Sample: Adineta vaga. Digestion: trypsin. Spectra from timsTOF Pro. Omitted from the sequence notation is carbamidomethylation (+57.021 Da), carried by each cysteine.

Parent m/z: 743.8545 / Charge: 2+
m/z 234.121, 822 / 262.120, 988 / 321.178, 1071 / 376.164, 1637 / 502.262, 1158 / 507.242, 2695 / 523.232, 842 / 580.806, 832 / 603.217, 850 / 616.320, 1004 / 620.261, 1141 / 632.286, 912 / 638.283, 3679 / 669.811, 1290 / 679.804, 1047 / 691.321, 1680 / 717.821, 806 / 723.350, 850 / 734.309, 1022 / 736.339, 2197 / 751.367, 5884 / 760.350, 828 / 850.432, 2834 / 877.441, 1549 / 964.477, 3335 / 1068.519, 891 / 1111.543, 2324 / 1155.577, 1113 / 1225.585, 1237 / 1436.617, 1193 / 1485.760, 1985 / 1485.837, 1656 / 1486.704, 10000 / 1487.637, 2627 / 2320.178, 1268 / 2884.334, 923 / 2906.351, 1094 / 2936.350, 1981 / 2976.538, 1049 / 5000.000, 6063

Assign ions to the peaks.
321.178 is y3; 507.242 is y5; 638.283 is y6; 751.367 is y7; 850.432 is y8; 964.477 is y9; 1111.543 is y10; 1225.585 is y11; 262.120 is b2; 376.164 is b3; 523.232 is b4; 736.339 is b6; 234.121 is a2; 1486.704 is p

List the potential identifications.
NFNFNVIMGESSK (99%)

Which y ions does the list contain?
y3, y5, y6, y7, y8, y9, y10 and y11.